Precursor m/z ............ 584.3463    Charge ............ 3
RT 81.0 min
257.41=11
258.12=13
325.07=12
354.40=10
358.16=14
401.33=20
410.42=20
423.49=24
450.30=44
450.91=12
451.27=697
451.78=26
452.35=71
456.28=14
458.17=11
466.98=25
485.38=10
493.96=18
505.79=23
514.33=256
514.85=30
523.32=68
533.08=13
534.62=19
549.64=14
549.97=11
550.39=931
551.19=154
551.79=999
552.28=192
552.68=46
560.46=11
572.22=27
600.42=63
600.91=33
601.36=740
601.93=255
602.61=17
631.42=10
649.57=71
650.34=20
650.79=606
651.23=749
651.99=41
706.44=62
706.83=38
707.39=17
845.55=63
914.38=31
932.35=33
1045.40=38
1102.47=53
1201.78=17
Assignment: [TMTpro]-YDYVSLGVVK[TMTpro]
Assignment confidence: 0.99
Modified residues: a TMTpro tag on the N-terminus and a TMTpro tag on K10; Chemical formula: C70[13C]14H133N13[15N]4O22; Monoisotopic mass: 1750.0162 Da; Mass error: +0.5 ppm; Share of listed intensity explained: 71%; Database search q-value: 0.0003; Protein match: Oligopeptide ABC transporter, periplasmic oligopeptide-binding protein OppA (KY5_5630, A0A291QGG7); Location: 575-584; Measured neutral mass: 1750.017 Da
Fragment assignments:
mz,ion
451.27,y1
550.39,y2
649.57,y3
706.44,y4
410.42,y5 2+
845.55,b4
932.35,b5
466.98,b5 2+
1045.40,b6
523.32,b6 2+
1102.47,b7
551.79,b7 2+
601.36,b8 2+
651.23,b9 2+
914.38,b5-H2O
514.33,b6-H2O 2+

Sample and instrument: Biological source: Streptomyces formicae. Recorded for this sample: material: whole-cell biomass; medium: SFM agar; time: 5 days growth. The peptides result from digestion with trypsin. Tandem mass spectra were obtained on Orbitrap Eclipse by means of CID fragmentation. Fragment m/z values are accurate only to about 0.5.